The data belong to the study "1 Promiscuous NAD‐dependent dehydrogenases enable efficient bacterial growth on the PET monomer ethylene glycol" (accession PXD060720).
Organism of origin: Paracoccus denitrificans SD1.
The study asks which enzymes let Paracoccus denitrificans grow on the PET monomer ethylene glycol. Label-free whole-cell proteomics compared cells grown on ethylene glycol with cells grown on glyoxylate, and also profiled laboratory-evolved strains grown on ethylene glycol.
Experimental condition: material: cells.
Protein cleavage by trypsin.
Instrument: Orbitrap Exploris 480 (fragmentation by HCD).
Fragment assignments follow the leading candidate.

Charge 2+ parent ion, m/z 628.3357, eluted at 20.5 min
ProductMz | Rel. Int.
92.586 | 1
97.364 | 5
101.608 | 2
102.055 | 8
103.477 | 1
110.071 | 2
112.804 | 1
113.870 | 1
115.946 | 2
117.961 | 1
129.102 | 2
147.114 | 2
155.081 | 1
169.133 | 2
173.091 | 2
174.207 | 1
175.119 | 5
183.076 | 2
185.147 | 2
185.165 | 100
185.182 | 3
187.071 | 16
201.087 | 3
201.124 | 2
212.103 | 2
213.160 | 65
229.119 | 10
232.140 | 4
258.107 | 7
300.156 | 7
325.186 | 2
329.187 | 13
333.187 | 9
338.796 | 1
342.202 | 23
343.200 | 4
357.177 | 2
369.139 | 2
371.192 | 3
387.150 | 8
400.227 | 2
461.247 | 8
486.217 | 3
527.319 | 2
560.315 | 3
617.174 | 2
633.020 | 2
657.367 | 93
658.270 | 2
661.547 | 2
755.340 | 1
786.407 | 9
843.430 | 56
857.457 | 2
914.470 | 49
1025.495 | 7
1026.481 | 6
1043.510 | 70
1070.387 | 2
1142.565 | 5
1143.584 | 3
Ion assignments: 102.055 (imm. E), 173.091 (int EA-CO), 175.119 (y1), 183.076 (int EA-H2O), 185.165 (a2), 187.071 (int GE), 201.087 (int EA), 201.124 (int VE-CO), 213.160 (b2), 229.119 (int VE), 232.140 (y2), 258.107 (int EAG), 300.156 (int VEA), 325.186 (int PVQ), 329.187 (y6(2+)), 333.187 (y3), 342.202 (b3), 357.177 (int VEAG), 387.150 (int EAGE), 461.247 (y4), 560.315 (y5), 657.367 (y6), 786.407 (y7), 843.430 (y8), 914.470 (y9), 1025.495 (y10-H2O), 1026.481 (y10-NH3), 1043.510 (y10)
Possible identities: {"IVEAGEPVQTGR": "99%"}
Elemental formula: C53H90N16O19 | Theoretical neutral mass: 1254.6568 Da | Mass error: +0.0 ppm | Intensity explained: 89% | Organism: Paracoccus denitrificans | Observed mass: 1254.657 Da | Order not shown by the fragments: I1-V2